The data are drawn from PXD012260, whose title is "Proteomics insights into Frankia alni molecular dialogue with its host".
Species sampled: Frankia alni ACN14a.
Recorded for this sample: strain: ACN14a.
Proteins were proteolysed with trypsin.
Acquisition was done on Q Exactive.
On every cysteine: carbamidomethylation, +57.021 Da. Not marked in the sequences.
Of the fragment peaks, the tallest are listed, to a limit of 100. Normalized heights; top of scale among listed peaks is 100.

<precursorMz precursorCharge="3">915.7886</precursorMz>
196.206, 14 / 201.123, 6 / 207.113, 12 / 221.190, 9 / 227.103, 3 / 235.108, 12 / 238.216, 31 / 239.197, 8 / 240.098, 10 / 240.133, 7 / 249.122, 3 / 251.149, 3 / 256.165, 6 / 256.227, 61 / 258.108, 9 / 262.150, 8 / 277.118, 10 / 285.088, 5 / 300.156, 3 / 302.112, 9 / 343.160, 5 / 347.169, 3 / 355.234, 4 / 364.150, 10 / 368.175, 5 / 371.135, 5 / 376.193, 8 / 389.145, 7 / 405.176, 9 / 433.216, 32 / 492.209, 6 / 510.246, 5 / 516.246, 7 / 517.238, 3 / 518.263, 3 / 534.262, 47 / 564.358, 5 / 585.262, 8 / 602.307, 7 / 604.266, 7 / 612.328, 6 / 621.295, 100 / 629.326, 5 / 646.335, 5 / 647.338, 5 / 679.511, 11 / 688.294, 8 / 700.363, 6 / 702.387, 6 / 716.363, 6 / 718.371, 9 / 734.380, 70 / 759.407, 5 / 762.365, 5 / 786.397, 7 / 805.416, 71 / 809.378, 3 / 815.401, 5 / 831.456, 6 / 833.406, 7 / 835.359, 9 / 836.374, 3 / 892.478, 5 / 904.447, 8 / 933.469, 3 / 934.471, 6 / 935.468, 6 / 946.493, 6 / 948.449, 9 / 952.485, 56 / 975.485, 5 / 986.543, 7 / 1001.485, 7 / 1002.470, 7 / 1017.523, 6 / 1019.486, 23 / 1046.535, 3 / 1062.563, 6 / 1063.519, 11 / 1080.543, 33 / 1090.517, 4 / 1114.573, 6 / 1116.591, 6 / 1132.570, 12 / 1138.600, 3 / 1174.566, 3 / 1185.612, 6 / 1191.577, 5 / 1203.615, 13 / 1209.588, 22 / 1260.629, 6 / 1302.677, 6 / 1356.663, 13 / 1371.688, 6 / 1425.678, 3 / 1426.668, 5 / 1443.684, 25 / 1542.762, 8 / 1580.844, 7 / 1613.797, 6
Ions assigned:
ion	m/z
y2	262.150
y3	376.193
y4	433.216
y5	534.262
y6	621.295
y7	734.380
y8	805.416
y9	952.485
y10	1080.543
y11	1209.588
y12	1356.663
y13	1443.684
y14	1542.762
y15	1613.797
b2	302.112
b3	389.145
b6	688.294
b7	835.359
b8	948.449
b9	1019.486
b10	1132.570
b11	1203.615
b12	1302.677
y5-H2O	516.246
y5-NH3	517.238
y6-NH3	604.266
y7-H2O	716.363
y9-H2O	934.471
y9-NH3	935.468
y10-NH3	1063.519
y11-H2O	1191.577
y13-H2O	1425.678
y13-NH3	1426.668
b3-H2O	371.135
b9-H2O	1001.485
b13-H2O	1371.688
int SL	201.123
int SF-CO	207.113
int SF	235.108
int EQ-H2O	240.098
int EF-CO	249.122
int ALA	256.165
int EQ	258.108
int EF	277.118
int LGE	300.156
int QFA	347.169
int ALAV	355.234
int SFE	364.150
int FEQ	405.176
int SFEQ	492.209
Assignment: WDSLGEFLALAVSFEQFALSTGNSR (prob. 0.99)
PTMs: none; Formula: C125H185N31O39; Precursor error: -0.2 ppm; Intensity explained: 68%; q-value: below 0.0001; Protein match: Isocitrate dehydrogenase [NADP] (icd, Q0RKL6); Taxon: Frankia alni; Stretches of unproven order: W1-D2, L4-E6, S24-R25